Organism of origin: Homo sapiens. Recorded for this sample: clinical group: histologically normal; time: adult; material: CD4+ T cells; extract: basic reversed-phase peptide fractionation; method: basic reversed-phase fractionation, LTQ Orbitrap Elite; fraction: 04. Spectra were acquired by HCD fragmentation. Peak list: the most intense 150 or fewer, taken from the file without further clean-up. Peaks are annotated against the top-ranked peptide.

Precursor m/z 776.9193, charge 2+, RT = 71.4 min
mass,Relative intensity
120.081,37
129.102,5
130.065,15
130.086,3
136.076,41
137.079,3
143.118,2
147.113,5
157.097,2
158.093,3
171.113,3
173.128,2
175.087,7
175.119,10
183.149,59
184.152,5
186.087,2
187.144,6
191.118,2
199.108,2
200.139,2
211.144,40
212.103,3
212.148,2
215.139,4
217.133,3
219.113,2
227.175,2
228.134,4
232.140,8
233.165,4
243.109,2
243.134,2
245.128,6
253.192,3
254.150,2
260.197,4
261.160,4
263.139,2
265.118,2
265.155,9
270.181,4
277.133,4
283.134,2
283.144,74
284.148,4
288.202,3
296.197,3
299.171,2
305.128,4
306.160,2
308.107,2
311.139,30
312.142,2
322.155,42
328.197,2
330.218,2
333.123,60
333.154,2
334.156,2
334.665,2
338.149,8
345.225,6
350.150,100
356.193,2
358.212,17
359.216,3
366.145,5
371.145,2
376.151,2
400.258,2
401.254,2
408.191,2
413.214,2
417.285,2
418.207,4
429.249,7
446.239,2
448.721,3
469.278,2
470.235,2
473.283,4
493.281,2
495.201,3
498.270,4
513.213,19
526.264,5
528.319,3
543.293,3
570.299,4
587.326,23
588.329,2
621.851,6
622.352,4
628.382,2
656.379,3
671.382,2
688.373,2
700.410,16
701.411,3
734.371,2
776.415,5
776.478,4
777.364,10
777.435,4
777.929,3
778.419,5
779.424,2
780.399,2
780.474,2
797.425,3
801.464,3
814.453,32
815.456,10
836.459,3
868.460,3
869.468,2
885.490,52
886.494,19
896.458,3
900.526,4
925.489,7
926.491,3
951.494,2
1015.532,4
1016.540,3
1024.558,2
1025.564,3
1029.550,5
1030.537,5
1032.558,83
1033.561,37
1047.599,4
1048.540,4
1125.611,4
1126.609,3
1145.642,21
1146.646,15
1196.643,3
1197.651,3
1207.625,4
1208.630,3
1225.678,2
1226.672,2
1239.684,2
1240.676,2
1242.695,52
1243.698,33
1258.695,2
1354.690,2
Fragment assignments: 120.08 immonium F | 136.08 immonium Y | 137.08 immonium Y M+1 | 143.12 internal-LG-28 | 158.09 y1-17 | 171.11 internal-LG | 175.12 y1 | 183.15 internal-PL-28 | 184.15 internal-PL-28 M+1 | 186.09 internal-AN | 191.12 internal-FA-28 | 200.14 internal-NL-28 | 211.14 internal-PL | 212.15 internal-PL M+1 | 217.13 internal-FP-28 | 219.11 internal-FA | 228.13 internal-NL | 232.14 y2 | 233.17 internal-LF-28 | 243.11 internal-NQ | 245.13 internal-FP | 261.16 internal-LF | 283.14 a2 | 284.15 a2 M+1 | 299.17 internal-ANL | 311.14 b2 | 312.14 b2 M+1 | 328.20 y3-17 | 333.15 internal-FAN | 345.23 y3 | 356.19 internal-LNQ | 358.21 internal-FPL | 359.22 internal-FPL M+1 | 408.19 b3 | 413.21 internal-ANLN | 429.25 internal-PLFA | 446.24 internal-LFAN | 469.28 internal-LNQL | 470.24 internal-NLNQ | 473.28 y4 | 543.29 internal-PLFAN | 570.30 y5-17 | 587.33 y5 | 588.33 y5 M+1 | 621.85 y11^2 | 622.35 y11^2 M+1 | 656.38 internal-PLFANL | 700.41 y6 | 701.41 y6 M+1 | 797.43 y7-17 | 814.45 y7 | 815.46 y7 M+1 | 868.46 y8-17 | 869.47 y8-17 M+1 | 885.49 y8 | 886.49 y8 M+1 | 1015.53 y9-17 | 1016.54 y9-17 M+1 | 1032.56 y9 | 1033.56 y9 M+1 | 1145.64 y10 | 1146.65 y10 M+1 | 1225.68 y11-17 | 1226.67 y11-17 M+1 | 1242.70 y11 | 1243.70 y11 M+1
Peptide candidates:
#1 YFPLFANLNQLGR, high
Elemental formula: C74H109N19O18 | Explained intensity: 63% | Bonds covered: 11 of 12 | Protein's organism: Homo sapiens | Neutral mass: 1551.824 Da